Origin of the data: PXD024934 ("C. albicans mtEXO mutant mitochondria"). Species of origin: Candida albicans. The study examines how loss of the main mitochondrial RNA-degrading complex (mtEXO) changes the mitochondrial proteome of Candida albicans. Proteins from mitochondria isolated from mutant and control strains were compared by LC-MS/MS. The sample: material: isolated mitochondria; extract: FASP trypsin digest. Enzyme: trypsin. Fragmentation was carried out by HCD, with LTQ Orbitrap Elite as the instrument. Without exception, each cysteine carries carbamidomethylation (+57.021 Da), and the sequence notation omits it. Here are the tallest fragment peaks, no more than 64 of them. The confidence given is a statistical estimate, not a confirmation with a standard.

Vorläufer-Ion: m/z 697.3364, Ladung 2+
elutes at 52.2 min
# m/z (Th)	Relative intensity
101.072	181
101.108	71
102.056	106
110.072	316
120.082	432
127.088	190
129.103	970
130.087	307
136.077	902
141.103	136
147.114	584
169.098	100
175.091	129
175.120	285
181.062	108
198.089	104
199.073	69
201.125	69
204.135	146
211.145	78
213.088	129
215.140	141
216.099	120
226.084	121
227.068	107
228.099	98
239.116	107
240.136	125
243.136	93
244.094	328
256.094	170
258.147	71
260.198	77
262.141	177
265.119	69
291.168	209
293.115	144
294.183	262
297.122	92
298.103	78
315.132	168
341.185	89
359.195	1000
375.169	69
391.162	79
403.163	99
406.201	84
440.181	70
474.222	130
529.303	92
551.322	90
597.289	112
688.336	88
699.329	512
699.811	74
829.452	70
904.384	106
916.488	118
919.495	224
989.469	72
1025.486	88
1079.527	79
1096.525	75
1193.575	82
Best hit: QDAYSSNVGIPDK
Reliability: almost certain
Other contenders: n/a
Theoretical neutral mass: 1392.6521 Da; Precursor error: +4.4 ppm; Intensity explained: 51%; Bonds covered: 8 of 12; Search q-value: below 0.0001; Protein match: Coatomer subunit gamma (SEC21, A0A1D8PDE3); Protein's organism: Candida albicans; Precursor neutral mass: 1392.658 Da; Residues whose order the peaks leave open: Q1-D2, S6-V8, G9-I10
Peak assignments: 101.072 = a1; 101.108 = immonium K; 129.103 = y1-H2O; 130.087 = y1-NH3; 136.077 = immonium Y; 147.114 = y1; 211.145 = int(IP); 213.088 = int(PD); 216.099 = a2; 226.084 = b2-H2O; 227.068 = b2-NH3; 244.094 = b2; 262.141 = y2; 297.122 = b3-H2O; 298.103 = b3-NH3; 315.132 = b3; 341.185 = y3-H2O; 359.195 = y3; 529.303 = y5; 688.336 = precursor-H2O++; 829.452 = y8; 904.384 = b9-H2O; 916.488 = y9
Likely interfering peptide: KETDPDGVFLSGK/2 at m/z 696.86, with 204.135 = y2; 258.147 = b2; 291.168 = y3; 474.222 = b4; 551.322 = y5; 919.495 = y9; 989.469 = b9